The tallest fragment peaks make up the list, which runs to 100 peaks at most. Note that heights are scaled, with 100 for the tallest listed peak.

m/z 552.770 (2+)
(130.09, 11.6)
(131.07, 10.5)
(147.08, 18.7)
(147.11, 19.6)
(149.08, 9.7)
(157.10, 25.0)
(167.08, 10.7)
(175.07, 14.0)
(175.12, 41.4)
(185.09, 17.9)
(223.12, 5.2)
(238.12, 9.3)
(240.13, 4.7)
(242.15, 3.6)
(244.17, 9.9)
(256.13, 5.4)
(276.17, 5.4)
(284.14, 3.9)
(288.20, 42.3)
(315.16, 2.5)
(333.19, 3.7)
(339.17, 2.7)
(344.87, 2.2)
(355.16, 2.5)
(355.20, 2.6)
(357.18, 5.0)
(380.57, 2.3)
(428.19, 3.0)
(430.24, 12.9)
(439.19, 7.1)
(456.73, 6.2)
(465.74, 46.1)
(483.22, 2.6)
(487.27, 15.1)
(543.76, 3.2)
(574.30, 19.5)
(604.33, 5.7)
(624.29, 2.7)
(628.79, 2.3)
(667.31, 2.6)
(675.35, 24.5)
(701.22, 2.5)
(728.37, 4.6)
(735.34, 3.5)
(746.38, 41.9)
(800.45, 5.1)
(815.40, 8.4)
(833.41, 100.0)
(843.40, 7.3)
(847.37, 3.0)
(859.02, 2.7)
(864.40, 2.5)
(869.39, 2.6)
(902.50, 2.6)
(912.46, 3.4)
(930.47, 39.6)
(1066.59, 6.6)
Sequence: SSPSATSGPWK [confident, 99%]
Intensity explained: 69%; Backbone bonds with an ion: 9 of 10; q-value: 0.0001; Protein: Chromosome alignment-maintaining phosphoprotein 1 (Champ1, Q8K327); Location: 315-325; Taxon: Mus musculus; Precursor neutral mass: 1103.525 Da
Matched peaks:
y1-NH3: 130.09
a2: 147.08
y1: 147.11
internal SP-CO: 157.10
internal SP-H2O: 167.08
b2: 175.07
internal SP: 185.09
internal PSA-H2O: 238.12
internal PSA: 256.13
internal PW: 284.14
y2: 333.19
internal PSAT: 357.18
internal SGPW: 428.19
y3: 430.24
y9-H2O 2+: 456.73
y9 2+: 465.74
y4: 487.27
precursor-H2O 2+: 543.76
y5: 574.30
y6: 675.35
y7-H2O: 728.37
y7: 746.38
y8-H2O: 815.40
y8: 833.41
y9-H2O: 912.46
y9: 930.47

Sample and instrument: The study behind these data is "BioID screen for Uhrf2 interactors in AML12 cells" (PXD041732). This one is from Mus musculus. Sample conditions: strain: AML12; material: hepatocyte cell line cells; genotype: doxycycline-inducible Uhrf2-BioID; treatment: doxycycline + MG-132; dose: doxycycline 10 ug/ml, MG-132 5 uM; medium: DMEM, 10% FBS, 1% penicillin/streptomycin, 50 uM biotin; extract: streptavidin pull-down of biotinylated proteins. Protein cleavage by trypsin. Spectra were acquired on Q Exactive HF.